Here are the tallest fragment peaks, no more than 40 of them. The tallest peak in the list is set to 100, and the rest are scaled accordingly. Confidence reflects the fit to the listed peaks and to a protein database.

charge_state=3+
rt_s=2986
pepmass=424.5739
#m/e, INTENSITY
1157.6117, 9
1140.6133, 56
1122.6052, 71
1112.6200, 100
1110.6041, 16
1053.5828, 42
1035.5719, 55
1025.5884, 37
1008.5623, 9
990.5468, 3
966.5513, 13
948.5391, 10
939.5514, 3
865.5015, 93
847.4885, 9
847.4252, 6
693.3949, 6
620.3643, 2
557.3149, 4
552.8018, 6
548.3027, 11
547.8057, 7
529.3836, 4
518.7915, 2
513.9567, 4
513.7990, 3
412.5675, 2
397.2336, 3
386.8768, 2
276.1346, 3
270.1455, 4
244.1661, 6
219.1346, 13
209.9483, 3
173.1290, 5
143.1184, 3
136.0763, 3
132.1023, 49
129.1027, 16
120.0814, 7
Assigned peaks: y1 (132.1023); y2 (219.1346); b7 (865.5015); b8 (966.5513); b9 (1053.5828); b10 (1140.6133); b5-NH3 (620.3643); b7-H2O (847.4885); b8-H2O (948.5391); b9-H2O (1035.5719); b10-H2O (1122.6052); a9 (1025.5884); a10 (1112.6200)
Top candidate: RPQRVLDTSSL
Certainty: good, 90%
Not ruled out: -
Calculated monoisotopic mass: 1270.6993 Da; Backbone bonds with an ion: 4 of 10; Taxon: Homo sapiens; Stretches of unproven order: R1-D7

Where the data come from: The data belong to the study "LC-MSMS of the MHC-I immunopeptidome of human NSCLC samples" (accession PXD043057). Species of origin: Homo sapiens. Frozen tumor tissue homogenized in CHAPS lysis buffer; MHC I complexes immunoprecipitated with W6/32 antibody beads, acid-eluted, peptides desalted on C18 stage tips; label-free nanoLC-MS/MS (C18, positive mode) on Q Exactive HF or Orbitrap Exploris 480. Recorded for this sample: material: lung tumor tissue; clinical group: non-small cell lung carcinoma; extract: MHC class I immunoprecipitation (W6/32), eluted peptides. The analysis was done without digesting the sample with a protease.